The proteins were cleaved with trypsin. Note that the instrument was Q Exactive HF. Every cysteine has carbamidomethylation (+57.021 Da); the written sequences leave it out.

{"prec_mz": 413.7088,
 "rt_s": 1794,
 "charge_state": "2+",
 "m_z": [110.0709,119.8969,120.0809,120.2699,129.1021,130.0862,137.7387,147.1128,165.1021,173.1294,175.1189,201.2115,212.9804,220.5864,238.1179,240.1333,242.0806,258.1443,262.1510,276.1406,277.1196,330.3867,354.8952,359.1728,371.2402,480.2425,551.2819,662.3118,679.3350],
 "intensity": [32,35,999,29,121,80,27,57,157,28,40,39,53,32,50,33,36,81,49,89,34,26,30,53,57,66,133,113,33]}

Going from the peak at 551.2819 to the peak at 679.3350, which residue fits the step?
The peaks are 128.0531 apart, matching glutamine (Q) with residue mass 128.0586.

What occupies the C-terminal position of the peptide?
It is lysine (K).

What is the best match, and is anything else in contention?
FQAGFEK, 0.98

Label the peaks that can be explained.
y1 = 147.1128, y4 = 480.2425, y5 = 551.2819, y5^2 = 276.1406, y6 = 679.3350, y1-H2O = 129.1021, y1-NH3 = 130.0862, y2-H2O = 258.1443, y6-NH3 = 662.3118, immonium F = 120.0809

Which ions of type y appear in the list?
y1, y4, y5 and y6.

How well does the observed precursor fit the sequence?
Calculation gives m/z 413.7083, hence an error of +1.1 ppm.

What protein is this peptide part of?
BMP family ABC transporter substrate-binding protein (tmpC_1, A0A1B4XKP1, Enterococcus faecalis), residues 185 to 191; number of other genes with the same peptide: 3.

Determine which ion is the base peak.
The identity of the m/z 120.0809 peak is immonium F: the immonium ion of phenylalanine.